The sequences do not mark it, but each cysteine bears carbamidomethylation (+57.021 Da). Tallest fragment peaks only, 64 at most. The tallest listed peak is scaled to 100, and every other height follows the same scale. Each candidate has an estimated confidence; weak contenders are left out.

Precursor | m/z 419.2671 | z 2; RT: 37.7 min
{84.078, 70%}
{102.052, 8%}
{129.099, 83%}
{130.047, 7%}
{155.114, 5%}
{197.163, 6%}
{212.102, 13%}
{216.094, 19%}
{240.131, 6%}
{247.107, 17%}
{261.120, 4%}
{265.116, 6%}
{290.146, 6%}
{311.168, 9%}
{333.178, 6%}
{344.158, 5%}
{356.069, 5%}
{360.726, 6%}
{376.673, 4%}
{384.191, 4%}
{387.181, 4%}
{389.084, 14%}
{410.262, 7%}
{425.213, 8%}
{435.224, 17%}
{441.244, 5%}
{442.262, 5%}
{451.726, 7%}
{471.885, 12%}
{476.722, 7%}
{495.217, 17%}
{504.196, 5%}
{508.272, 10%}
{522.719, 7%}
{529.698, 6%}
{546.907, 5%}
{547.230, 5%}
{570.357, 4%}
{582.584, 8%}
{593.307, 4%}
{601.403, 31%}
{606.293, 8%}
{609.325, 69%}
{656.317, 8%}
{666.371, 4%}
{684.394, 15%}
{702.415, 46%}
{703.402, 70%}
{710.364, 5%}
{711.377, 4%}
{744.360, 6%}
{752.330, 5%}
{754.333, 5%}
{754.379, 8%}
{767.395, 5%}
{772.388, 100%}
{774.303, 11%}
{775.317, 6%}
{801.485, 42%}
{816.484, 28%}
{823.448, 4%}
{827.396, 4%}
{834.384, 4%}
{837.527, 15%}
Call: VHTIIVR (60%)
Peak annotations: 360.726 -> y6-H2O²⁺, 410.262 -> precursor-H2O²⁺, 601.403 -> y5, 837.527 -> precursor

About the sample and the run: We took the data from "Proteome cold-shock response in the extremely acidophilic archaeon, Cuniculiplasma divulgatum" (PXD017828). Sample source (organism): Cuniculiplasma divulgatum. Sample details: strain: S5 (JCM 30642T); material: cells; medium: modified DSMZ medium 88. Enzyme: trypsin.